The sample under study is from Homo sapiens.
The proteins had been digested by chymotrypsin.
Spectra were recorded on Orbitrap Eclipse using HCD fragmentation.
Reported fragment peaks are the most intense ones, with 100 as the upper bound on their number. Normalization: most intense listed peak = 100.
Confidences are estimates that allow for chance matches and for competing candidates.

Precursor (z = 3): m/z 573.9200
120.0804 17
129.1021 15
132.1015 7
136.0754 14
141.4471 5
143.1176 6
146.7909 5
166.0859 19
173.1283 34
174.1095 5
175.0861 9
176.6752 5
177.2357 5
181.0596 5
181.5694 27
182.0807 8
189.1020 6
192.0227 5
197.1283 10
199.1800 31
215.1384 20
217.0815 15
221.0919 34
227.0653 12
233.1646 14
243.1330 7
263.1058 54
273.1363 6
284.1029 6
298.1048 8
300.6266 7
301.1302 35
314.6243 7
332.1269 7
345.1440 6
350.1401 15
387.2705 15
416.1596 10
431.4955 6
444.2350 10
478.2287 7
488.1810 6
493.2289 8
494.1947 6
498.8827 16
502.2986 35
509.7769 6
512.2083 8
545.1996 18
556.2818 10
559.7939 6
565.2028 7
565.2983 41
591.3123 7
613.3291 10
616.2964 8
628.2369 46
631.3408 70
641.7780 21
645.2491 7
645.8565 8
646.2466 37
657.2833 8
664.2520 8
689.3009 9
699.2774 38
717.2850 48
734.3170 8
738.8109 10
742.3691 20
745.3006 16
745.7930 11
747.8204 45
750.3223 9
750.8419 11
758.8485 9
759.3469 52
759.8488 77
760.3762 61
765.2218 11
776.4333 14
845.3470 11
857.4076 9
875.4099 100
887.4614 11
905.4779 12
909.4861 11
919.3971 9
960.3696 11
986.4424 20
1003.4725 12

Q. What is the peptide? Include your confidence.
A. YHDETAQDEEDRVL (confidence 0.99)

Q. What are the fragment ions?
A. 132.1015 is y(1) | 136.0754 is immonium Y | 273.1363 is a(2) | 301.1302 is b(2) | 314.6243 is b(5)-H2O 2+ | 350.1401 is b(6)-H2O 2+ | 387.2705 is y(3) | 416.1596 is b(3) | 493.2289 is y(8)-H2O 2+ | 502.2986 is y(4) | 545.1996 is b(4) | 613.3291 is y(5)-H2O | 628.2369 is b(5)-H2O | 631.3408 is y(5) | 646.2466 is b(5) | 699.2774 is b(6)-H2O | 717.2850 is b(6) | 742.3691 is y(6)-H2O | 745.3006 is b(12) 2+ | 760.3762 is y(6) | 845.3470 is b(7) | 857.4076 is y(7)-H2O | 875.4099 is y(7) | 960.3696 is b(8) | 986.4424 is y(8)-NH3 | 1003.4725 is y(8)